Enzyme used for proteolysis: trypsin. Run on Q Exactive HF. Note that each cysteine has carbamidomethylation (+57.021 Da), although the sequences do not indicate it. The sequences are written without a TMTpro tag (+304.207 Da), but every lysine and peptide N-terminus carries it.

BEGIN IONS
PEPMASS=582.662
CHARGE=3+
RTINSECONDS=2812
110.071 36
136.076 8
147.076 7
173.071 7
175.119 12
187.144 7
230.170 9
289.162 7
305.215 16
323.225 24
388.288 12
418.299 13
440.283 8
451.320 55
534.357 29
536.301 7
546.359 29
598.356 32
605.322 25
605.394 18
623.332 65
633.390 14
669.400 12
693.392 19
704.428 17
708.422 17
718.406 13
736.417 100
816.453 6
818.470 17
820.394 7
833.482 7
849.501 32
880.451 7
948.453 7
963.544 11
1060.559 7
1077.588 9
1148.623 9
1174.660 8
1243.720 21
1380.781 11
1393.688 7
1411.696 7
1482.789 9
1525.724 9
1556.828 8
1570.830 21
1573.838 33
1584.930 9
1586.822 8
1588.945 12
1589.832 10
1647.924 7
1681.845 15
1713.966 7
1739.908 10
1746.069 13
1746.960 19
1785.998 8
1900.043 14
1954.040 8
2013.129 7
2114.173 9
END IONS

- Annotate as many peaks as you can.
  736.417 = b5+ | 623.332 = b4+ | 451.320 = y1+ | 598.356 = y2+ | 849.501 = b6+ | 534.357 = y2-CH4SO+ | 605.322 = b4-H2O+ | 605.394 = y3-CH4SO+ | 708.422 = a5+ | 305.215 = whole tag | 718.406 = b5-H2O+ | 669.400 = y3+ | 963.544 = b7+ | 1148.623 = b9+ | 1077.588 = b8+ | 536.301 = b3+ | 833.482 = y5-CH4SO+ | 1060.559 = b8-NH3+ | 880.451 = y5-NH3+

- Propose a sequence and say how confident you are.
  SSGSLLNNAM[Oxidation]K
How sure: secure

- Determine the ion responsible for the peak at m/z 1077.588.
  m/z 1077.588 is identified as b8+, representing the first 8 residues (SSGSLLNN), charge 1+.

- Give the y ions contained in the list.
  y1, y2 and y3.

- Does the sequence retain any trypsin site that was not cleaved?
  None were missed.

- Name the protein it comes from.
  Alpha-1-inhibitor 3 (A1i3, P14046), residues 1085 to 1095; number of other genes with the same peptide: 4.